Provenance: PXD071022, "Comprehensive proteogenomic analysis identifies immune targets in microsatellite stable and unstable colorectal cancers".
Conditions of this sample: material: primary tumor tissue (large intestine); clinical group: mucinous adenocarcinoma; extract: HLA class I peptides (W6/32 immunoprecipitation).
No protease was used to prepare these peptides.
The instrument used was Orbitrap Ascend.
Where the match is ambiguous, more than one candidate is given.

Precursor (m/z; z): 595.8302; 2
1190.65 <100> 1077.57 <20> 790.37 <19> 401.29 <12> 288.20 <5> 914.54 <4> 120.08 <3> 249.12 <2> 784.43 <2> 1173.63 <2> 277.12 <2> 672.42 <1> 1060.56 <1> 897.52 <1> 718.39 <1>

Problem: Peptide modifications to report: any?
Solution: No, there is none to report.

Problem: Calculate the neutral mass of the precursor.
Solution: That works out to 1189.646 Da: (m/z − 1.00728) × 2.

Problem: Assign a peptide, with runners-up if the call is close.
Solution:
1) FEIERDLRL (confidence 99%)

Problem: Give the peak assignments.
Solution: 1190.65: precursor, 790.37: b6, 401.29: y3, 288.20: y2, 914.54: y7, 120.08: F immonium, 249.12: a2, 784.43: y6-NH3, 277.12: b2, 672.42: y5, 897.52: y7-NH3

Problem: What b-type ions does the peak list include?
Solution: b2 and b6.